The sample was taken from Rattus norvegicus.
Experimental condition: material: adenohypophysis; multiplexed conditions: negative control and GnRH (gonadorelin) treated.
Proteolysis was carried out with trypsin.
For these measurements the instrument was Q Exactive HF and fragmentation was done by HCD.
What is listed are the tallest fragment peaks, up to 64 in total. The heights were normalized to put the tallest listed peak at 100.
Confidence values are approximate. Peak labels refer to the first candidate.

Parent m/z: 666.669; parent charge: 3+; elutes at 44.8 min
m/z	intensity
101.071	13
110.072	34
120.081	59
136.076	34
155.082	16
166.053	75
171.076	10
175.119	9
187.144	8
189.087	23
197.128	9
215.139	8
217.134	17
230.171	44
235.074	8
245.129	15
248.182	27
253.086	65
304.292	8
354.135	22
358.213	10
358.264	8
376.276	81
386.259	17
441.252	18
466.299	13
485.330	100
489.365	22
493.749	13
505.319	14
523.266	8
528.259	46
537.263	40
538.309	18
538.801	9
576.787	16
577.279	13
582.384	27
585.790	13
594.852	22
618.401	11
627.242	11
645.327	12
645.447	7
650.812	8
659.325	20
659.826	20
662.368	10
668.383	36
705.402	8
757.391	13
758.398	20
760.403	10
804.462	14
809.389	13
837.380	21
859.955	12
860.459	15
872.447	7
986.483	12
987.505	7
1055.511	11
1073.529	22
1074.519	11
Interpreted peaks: 166.053 (y1) | 253.086 (y2) | 354.135 (y3) | 466.299 (b2) | 758.398 (b4) | 872.447 (b5) | 986.483 (b6) | 493.749 (b6^2+) | 1073.529 (b7) | 537.263 (b7^2+) | 585.790 (b8^2+) | 659.325 (b9^2+) | 189.087 (y2-64) | 235.074 (y2-18) | 1055.511 (b7-18) | 528.259 (b7-18^2+) | 576.787 (b8-18^2+) | 577.279 (b8-17^2+) | 650.812 (b9-17^2+) | 757.391 (b11-18^2+) | 187.144 (internal LT-28) | 197.128 (internal LT-18) | 215.139 (internal LT) | 217.134 (internal PF-28) | 245.129 (internal PF) | 358.213 (internal PFL) | 110.072 (imm(H)) | 120.081 (imm(F)) | 136.076 (imm(Y)) | 230.171 (whole tag) | 659.826 (b9^2+ 13C)
Ranking: {"(+229.16)-VHYENNSPFLTITSM(+15.99)": "almost certain, 99%"}
PTMs: a TMT 6/10/11-plex tag on the N-terminus and oxidation on M15
Molecular formula: C86[13C]4H137N20[15N]O28S
Calculated mass: 1996.9767 Da
From protein: Dolichyl-diphosphooligosaccharide--protein glycosyltransferase subunit 1 (Rpn1, P07153)
Measured neutral mass: 1996.985 Da
Residues whose order the peaks leave open: V1-H2, Y3-E4, L10-I12